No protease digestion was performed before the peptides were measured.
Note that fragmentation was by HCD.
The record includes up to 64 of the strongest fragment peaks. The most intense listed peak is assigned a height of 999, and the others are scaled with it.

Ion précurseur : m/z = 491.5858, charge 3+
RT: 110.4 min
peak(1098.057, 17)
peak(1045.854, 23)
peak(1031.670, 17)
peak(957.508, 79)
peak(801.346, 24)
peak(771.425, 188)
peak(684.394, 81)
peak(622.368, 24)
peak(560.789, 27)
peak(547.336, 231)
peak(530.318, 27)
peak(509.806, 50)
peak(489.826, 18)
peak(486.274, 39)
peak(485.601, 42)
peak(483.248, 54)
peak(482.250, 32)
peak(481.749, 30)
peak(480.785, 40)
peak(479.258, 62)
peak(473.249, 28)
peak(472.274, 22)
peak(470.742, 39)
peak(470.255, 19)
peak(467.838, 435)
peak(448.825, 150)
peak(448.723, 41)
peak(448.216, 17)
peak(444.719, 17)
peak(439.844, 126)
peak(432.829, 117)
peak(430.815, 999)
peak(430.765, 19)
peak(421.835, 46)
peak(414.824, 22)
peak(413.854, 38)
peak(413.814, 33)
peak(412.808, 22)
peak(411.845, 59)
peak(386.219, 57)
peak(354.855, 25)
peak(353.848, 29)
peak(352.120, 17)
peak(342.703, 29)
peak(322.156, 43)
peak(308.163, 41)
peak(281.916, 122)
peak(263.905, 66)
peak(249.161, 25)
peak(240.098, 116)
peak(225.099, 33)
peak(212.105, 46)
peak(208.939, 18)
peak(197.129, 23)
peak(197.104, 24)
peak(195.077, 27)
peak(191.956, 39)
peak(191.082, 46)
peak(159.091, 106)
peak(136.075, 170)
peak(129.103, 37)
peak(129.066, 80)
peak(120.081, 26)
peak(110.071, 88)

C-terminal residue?
Phenylalanine, written F.

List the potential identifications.
  (pyro)-QQLYWSHPRKF (0.99)

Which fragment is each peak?
immonium H at 110.071, immonium F at 120.081, immonium Y at 136.075, immonium W at 159.091, a2 at 212.105, b2 at 240.098, y5++ at 342.703, y6++ at 386.219, y7-H2O++ at 470.255, y7-NH3++ at 470.742, y7++ at 479.258, y4 at 547.336, y8++ at 560.789, y5 at 684.394, y6 at 771.425, y7 at 957.508

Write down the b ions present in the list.
b2.

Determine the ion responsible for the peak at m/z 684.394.
m/z 684.394 is due to y5, that is, the last 5 residues (HPRKF), charge 1+.